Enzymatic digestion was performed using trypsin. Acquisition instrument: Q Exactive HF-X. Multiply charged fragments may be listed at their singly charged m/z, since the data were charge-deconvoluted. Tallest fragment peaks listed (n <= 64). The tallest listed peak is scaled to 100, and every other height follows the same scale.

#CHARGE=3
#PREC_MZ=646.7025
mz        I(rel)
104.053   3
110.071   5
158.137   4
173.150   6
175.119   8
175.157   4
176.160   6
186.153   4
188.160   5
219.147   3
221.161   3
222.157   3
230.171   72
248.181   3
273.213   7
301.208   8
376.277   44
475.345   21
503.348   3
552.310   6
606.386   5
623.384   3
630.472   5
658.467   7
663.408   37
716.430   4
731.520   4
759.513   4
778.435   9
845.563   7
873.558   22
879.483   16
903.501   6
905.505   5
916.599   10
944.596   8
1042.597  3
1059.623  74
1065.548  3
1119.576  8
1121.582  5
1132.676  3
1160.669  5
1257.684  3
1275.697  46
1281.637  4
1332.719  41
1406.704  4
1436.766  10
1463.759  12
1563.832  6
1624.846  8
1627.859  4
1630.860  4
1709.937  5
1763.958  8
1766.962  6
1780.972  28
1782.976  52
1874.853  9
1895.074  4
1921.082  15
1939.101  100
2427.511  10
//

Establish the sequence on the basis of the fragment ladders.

From precursor m/z 646.7025 and charge 3+, the neutral mass comes to 1937.086 Da.

y ions in order from the C-terminus, measured from water plus a proton (19.018):
y1 376.277: +357.259 = K(+229.16)
y2 475.345: +99.068 = V
y3 606.386: +131.041 = M
y4 663.408: +57.022 = G
y5 778.435: +115.027 = D
y6 879.483: +101.048 = T
y ion 1065.548: +186.065 = a mass that would fit W, or A + D, or E + G
Spacing between the final y ion and MH+: 872.54 = a gap (residues unknown)

b series from the N-terminal end, starting value H+ (1.007):
b1 301.208: +300.201 = A with the terminal +229.16
b2 658.467: +357.259 = K(+229.16)
b3 759.513: +101.046 = T
b4 873.558: +114.045 = N
b5 944.596: +71.038 = A
b6 1059.623: +115.027 = D
b7 1160.669: +101.046 = T
b8 1275.697: +115.028 = D
b9 1332.719: +57.022 = G
b10 1463.759: +131.040 = M
MH+ - H2O - last b ion: 456.32 = a mass that would fit K(+229.16) + V

The match is the peptide (tmt)-AK(tmt)TNADTDGMVK(tmt). Its calculated mass is 1937.086 Da.

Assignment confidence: 0.99
Explained peaks:
104.053,immonium M
230.171,whole tag
273.213,a(1)
301.208,b(1)
376.277,y(1)
475.345,y(2)
606.386,y(3)
630.472,a(2)
658.467,b(2)
663.408,y(4)
731.520,a(3)
759.513,b(3)
778.435,y(5)
845.563,a(4)
873.558,b(4)
879.483,y(6)
916.599,a(5)
944.596,b(5)
1042.597,b(6)-17
1059.623,b(6)
1065.548,y(8)
1132.676,a(7)
1160.669,b(7)
1257.684,b(8)-18
1275.697,b(8)
1332.719,b(9)
1463.759,b(10)